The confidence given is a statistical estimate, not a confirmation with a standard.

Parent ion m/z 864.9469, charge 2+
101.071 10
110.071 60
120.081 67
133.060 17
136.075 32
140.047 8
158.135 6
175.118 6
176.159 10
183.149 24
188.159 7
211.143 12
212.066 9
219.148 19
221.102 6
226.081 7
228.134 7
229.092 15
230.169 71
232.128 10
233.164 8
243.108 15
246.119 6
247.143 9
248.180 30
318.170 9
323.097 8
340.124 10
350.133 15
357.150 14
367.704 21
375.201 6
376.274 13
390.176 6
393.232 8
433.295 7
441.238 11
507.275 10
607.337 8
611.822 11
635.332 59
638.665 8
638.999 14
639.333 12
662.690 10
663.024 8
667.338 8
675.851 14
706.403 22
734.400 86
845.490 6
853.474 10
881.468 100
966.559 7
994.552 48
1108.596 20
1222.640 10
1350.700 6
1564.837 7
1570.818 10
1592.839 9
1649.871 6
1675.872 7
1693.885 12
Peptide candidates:
* [+229.1629]-YNQVFINNQFVN (confidence 0.99)
PTMs: a TMT 6/10/11-plex tag on the N-terminus | Molecular formula: C77[13C]4H118N19[15N]O22 | Theoretical neutral mass: 1727.8834 Da | Explained intensity: 61% | Backbone bonds with an ion: 11 of 11 | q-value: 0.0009 | Protein match: Aldehyde dehydrogenase domain-containing protein (NEMVEDRAFT_v1g179476, A7RLS5) | Specificity: one end was not made by the enzyme | Residues the ladder does not order: none
Annotated peaks:
* 133.060 = y(1)
* 232.128 = y(2)
* 393.232 = b(1)
* 507.275 = b(2)
* 635.332 = b(3)
* 734.400 = b(4)
* 881.468 = b(5)
* 994.552 = b(6)
* 1108.596 = b(7)
* 1222.640 = b(8)
* 1350.700 = b(9)
* 607.337 = a(3)
* 706.403 = a(4)
* 853.474 = a(5)
* 966.559 = a(6)
* 219.148 = int(VF-28)
* 228.134 = int(QV)
* 229.092 = int(NN)
* 243.108 = int(NQ)
* 247.143 = int(VF)
* 357.150 = int(NNQ)
* 375.201 = int(QVF)
* 390.176 = int(NQF)
* 101.071 = immonium Q
* 120.081 = immonium F
* 136.075 = immonium Y
* 230.169 = cleaved tag

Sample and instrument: Sample species: Nematostella vectensis. The sample: material: decellularized mesoglea (extracellular matrix). The proteins underwent trypsin digestion. Instrument used: Q Exactive.